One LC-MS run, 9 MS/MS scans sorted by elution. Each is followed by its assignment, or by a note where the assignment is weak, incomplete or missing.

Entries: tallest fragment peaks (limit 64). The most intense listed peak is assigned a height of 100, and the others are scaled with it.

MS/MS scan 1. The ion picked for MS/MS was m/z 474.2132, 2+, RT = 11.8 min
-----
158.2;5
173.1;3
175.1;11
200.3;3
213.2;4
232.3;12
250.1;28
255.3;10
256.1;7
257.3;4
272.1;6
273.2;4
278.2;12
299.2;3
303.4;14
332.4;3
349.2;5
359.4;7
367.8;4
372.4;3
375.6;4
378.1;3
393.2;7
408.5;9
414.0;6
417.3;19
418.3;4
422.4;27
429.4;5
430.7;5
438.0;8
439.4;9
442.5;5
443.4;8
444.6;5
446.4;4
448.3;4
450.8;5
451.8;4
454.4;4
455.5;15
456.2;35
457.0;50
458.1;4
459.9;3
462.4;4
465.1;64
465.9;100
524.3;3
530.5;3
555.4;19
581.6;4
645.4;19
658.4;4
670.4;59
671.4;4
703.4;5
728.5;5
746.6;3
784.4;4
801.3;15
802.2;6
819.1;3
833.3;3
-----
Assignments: parent-H2O^2+ at 465.1, y6 at 670.4, a2 at 250.1, y5 at 555.4, b5 at 645.4, y7^2+ at 417.3, b7 at 801.3, y3 at 303.4, b2 at 278.2, b3 at 393.2, b7 isotope at 802.2, y6 isotope at 671.4, b7-NH3 at 784.4
Candidates:
* NYDHN(deam)GVK, probability 99%
Molecular formula: C40H58N12O15 | Matched intensity: 37% | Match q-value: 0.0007 | Protein's organism: Butyrivibrio fibrisolvens

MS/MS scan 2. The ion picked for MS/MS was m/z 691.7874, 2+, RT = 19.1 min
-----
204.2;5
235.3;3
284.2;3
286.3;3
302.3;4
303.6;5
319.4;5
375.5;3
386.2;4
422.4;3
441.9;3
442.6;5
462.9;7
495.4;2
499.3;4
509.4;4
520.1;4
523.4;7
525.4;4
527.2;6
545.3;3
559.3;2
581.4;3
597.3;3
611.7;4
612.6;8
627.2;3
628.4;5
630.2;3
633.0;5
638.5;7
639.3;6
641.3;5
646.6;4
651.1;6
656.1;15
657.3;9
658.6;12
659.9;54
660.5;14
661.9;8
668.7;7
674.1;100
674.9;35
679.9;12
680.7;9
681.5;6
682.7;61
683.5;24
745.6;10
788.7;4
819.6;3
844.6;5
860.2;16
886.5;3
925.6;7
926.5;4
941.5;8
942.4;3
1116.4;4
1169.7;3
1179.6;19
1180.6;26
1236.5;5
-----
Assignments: parent-H2O^2+ at 682.7, b11 at 1179.6, b7 at 745.6, y9 at 941.5, b6-H2O at 612.6, y6 at 638.5, y5 at 523.4, y2 at 204.2, b12 at 1236.5, y3 at 319.4, y3-NH3 at 302.3, b5 at 499.3, y11 at 1169.7, y9 isotope at 942.4
Candidates:
* GRVEGMDDM(ox)GN(deam)GK, probability 98%
Molecular formula: C52H87N17O23S2 | Matched intensity: 23% | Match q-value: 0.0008 | Protein's organism: Butyrivibrio fibrisolvens

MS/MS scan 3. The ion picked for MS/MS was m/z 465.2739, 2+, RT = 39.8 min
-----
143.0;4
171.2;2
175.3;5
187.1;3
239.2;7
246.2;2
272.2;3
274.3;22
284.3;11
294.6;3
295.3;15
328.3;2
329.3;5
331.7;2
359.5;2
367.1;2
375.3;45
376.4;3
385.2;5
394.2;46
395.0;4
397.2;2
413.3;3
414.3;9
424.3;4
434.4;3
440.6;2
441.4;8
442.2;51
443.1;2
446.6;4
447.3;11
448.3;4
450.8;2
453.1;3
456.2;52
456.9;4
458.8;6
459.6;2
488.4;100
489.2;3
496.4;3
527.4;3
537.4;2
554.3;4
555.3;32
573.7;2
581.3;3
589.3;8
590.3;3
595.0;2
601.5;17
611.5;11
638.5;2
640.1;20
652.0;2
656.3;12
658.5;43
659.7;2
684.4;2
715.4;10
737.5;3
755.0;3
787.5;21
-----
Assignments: y4 at 488.4, parent-H2O^2+ at 456.2, b5 at 442.2, y7^2+ at 394.2, y3 at 375.3, y6 at 658.5, b6 at 555.3, y2 at 274.3, y7 at 787.5, y5 at 601.5, b7 at 656.3, a5 at 414.3, b4 at 329.3, y1 at 175.3, b2 at 143.0, b5-H2O at 424.3, y3 isotope at 376.4, y4 isotope at 489.2, b8-H2O at 737.5, b3 at 272.2, b5 isotope at 443.1, b6-H2O at 537.4, b7-H2O at 638.5
Candidates:
* AAQ(deam)GILTVR, probability 99%
Molecular formula: C40H72N12O13 | Matched intensity: 72% | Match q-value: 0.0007

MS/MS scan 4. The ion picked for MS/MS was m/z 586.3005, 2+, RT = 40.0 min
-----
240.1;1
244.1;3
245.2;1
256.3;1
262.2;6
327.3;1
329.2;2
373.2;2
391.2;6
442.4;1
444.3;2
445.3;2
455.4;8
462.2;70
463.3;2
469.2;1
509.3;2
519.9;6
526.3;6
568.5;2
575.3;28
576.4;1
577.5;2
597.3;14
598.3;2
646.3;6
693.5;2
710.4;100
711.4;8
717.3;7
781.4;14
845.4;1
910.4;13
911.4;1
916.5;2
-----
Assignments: b8 at 710.4, y4 at 462.2, y5 at 575.3, b7 at 597.3, b9 at 781.4, b10 at 910.4, b5 at 455.4, b8 isotope at 711.4, y7 at 717.3, y2 at 262.2, y6 at 646.3, y3 at 391.2, b6 at 526.3, y2-H2O at 244.1, y3-H2O at 373.2, b8-NH3 at 693.5, y9 at 916.5, parent-H2O^2+ at 577.5, y4-H2O at 444.3, b6-NH3 at 509.3, y4 isotope at 463.3, b7 isotope at 598.3, y5 isotope at 576.4, b10 isotope at 911.4, b4 at 327.3
Candidates:
* LAAAQAAIAEQN(deam), probability 85%
* LAAAQAAIAEQ(deam)N, probability 15%
Too few site-determining ions to place the modification firmly.
Molecular formula: C49H82N14O19 | Matched intensity: 94% | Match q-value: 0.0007 | Protein's organism: Butyrivibrio fibrisolvens

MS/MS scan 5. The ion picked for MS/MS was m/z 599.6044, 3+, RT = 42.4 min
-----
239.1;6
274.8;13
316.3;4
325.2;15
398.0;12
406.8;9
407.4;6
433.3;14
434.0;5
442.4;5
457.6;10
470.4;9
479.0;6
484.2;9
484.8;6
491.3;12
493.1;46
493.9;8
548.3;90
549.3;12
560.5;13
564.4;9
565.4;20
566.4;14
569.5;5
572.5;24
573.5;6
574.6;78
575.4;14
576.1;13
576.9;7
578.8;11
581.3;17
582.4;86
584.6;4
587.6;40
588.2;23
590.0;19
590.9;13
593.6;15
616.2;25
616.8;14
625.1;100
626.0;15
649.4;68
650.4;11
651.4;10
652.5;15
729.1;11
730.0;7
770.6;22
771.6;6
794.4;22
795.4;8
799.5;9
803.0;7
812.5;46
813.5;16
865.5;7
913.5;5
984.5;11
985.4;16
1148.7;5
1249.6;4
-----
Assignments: b11^2+ at 625.1, y4 at 548.3, b10^2+ at 574.6, y5 at 649.4, y6 at 812.5, b9^2+ at 493.1, y6-H2O at 794.4, y6 isotope at 813.5, b9 at 985.4, b6 at 652.5, y3-H2O or y7-H2O^2+ at 433.3, y4^2+ at 274.8, y4 isotope at 549.3, y5 isotope at 650.4, y9-H2O^2+ at 564.4, b7 at 799.5, y6^2+ at 406.8, y7-H2O at 865.5, b14-H2O^2+ at 803.0, b2 at 239.1, b10 at 1148.7, y7^2+ at 442.4, b11 at 1249.6
Candidates:
* THN(deam)QAVFDAYTPEM(ox)R, probability 55%
* THNQ(deam)AVFDAYTPEM(ox)R, probability 40%
Too few site-determining ions to place the modification firmly.
Protein's organism: Butyrivibrio fibrisolvens

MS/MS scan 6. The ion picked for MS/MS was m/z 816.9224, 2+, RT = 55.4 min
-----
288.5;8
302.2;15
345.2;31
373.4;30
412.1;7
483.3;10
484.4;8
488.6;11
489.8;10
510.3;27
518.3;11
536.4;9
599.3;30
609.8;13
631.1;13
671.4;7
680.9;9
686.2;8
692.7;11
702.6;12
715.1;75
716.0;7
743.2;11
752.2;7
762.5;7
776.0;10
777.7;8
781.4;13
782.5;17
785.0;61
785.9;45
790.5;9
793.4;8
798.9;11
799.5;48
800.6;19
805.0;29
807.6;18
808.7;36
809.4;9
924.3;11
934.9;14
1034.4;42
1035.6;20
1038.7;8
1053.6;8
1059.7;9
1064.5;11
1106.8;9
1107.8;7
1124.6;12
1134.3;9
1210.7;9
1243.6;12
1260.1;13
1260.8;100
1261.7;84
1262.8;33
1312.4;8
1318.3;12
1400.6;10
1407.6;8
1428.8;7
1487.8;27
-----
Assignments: y11 at 1260.8, y11 isotope at 1261.7, y13^2+ at 715.1, y9 at 1034.4, a4 at 345.2, b6 at 599.3, b4 at 373.4, y4 at 510.3, y9 isotope at 1035.6, a8 at 782.5, b3 at 302.2, y11^2+ at 631.1, b8-NH3 at 793.4, y13 at 1428.8
Candidates:
* M(ox)GPAPEPNLTVLYSK, probability 99%
Molecular formula: C73H117N17O23S | Matched intensity: 41% | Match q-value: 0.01 | Protein's organism: Butyrivibrio fibrisolvens

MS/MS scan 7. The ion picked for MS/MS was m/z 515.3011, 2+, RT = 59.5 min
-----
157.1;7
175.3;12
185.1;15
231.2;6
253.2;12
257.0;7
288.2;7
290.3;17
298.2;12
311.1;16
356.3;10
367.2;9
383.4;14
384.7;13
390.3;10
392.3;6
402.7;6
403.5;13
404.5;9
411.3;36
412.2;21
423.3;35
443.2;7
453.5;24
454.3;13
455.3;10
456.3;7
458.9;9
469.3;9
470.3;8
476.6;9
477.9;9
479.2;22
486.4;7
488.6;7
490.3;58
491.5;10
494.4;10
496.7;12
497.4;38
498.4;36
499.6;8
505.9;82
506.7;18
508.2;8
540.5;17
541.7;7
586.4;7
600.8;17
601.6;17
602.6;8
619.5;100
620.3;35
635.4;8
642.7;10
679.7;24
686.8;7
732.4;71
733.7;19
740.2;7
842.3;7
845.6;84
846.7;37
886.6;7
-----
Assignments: y5 at 619.5, y7 at 845.6, parent-H2O^2+ at 505.9, y6 at 732.4, y4 at 490.3, y7 isotope at 846.7, b4 at 411.3, y5 isotope at 620.3, y7^2+ at 423.3, y2 at 290.3, b5 at 540.5, b2 at 185.1, y3 at 403.5, y1 at 175.3, b3 at 298.2, y4 isotope at 491.5, y8^2+ at 458.9, b5 isotope at 541.7
Candidates:
* LALLQ(deam)SIDR, probability 99%
Molecular formula: C45H80N12O15 | Matched intensity: 54% | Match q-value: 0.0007 | Protein's organism: Butyrivibrio fibrisolvens

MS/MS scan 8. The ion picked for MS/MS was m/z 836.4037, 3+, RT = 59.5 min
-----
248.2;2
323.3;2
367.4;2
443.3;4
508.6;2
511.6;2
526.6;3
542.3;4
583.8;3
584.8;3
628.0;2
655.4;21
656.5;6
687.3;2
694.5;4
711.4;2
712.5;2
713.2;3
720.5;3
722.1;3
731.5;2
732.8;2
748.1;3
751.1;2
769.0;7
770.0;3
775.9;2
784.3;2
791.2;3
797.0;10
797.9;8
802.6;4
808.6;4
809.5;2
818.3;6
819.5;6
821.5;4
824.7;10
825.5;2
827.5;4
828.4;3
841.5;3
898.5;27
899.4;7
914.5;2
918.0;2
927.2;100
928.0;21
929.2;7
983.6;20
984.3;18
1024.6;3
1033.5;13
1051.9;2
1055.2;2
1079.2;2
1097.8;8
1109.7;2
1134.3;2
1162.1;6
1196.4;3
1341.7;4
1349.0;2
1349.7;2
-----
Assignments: y17^2+ at 927.2, y16^2+ at 898.5, b6 at 655.4, y18^2+ at 983.6, b16^2+ at 824.7, y20^2+ at 1097.8, y21^2+ at 1162.1, b6 isotope at 656.5, b8 at 827.5, b4 at 443.3, b13 at 1341.7, b5 at 542.3, y10^2+ at 583.8, b8 isotope at 828.4, y13^2+ at 748.1, b9 at 914.5, y6 at 731.5, b7 at 712.5
Candidates:
* ALQ(deam)EVLGDSVEQAGSYQDPDKTR, probability 85%
Molecular formula: C105H167N29O42 | Matched intensity: 54% | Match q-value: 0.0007 | Protein's organism: Butyrivibrio fibrisolvens

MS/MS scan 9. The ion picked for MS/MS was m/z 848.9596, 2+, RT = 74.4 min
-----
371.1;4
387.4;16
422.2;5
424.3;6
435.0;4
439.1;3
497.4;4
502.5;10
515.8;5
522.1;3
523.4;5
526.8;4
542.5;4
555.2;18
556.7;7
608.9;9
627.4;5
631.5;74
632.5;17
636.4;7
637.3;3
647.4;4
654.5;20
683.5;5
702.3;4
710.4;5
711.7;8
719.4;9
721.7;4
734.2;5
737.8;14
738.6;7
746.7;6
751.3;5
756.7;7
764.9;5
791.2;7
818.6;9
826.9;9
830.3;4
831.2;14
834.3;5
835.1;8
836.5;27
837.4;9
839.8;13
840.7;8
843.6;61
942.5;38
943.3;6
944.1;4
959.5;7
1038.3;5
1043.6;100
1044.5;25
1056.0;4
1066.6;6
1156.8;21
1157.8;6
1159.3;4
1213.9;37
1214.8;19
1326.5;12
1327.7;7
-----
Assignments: y9 at 1043.6, y5 at 631.5, y7 at 843.6, y8 at 942.5, y11 at 1213.9, b9-H2O at 836.5, y9 isotope at 1044.5, y10 at 1156.8, b7 at 654.5, y11 isotope at 1214.8, y5 isotope at 632.5, y3 at 387.4, parent-H2O^2+ at 839.8, y4 at 502.5, b9-H2O isotope at 837.4, b7-H2O at 636.4, y10 isotope at 1157.8, y6 at 746.7, b11 at 1066.6, b6-H2O at 523.4, b4 at 371.1
Candidates:
* VN(deam)GVLGITVPDEDIVR, probability 95%
Molecular formula: C74H125N19O26 | Matched intensity: 65% | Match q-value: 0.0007 | Protein's organism: Butyrivibrio fibrisolvens

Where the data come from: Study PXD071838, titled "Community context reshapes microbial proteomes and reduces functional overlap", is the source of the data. The digesting enzyme was trypsin. Dissociation method: CID. Fragments were measured at unit resolution, so match them within 0.5 m/z.